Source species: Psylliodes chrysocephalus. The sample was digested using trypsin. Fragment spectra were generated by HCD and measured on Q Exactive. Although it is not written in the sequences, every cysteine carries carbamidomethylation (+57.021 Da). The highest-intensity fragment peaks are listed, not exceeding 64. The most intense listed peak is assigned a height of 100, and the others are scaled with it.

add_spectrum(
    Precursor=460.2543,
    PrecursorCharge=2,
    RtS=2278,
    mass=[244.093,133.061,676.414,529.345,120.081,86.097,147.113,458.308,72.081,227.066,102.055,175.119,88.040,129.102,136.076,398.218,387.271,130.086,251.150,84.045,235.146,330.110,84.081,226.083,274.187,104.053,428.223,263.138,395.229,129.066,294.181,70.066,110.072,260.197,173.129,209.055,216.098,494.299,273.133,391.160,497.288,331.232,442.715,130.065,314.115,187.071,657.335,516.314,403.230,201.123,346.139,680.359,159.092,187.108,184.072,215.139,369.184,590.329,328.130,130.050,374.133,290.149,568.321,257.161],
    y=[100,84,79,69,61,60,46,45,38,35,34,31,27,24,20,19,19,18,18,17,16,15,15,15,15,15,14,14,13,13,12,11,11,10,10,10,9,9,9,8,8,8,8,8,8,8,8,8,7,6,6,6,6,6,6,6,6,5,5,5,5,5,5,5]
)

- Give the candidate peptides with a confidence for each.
  1) ENFAALVR	99%

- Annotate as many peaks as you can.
  y1 at 175.119, y2 at 274.187, y3 at 387.271, y4 at 458.308, y5 at 529.345, y6 at 676.414, b2 at 244.093, b3 at 391.160, y2-NH3 at 257.161, b2-H2O at 226.083, b2-NH3 at 227.066, b3-NH3 at 374.133, a1 at 102.055, a2 at 216.098, FAA internal at 290.149, imm(V) at 72.081, imm(E-H2O) at 84.045, imm(L/I) at 86.097, imm(F) at 120.081

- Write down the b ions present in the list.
  b2 and b3.

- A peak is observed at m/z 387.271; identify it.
  m/z 387.271 is due to y3, that is, the last 3 residues (LVR), charge 1+.

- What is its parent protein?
  Mitochondrial ribosomal protein L1 (PSYICH_LOCUS13755, A0A9P0D3L4), residues 287 to 294.

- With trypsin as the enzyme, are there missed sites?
  No site was missed.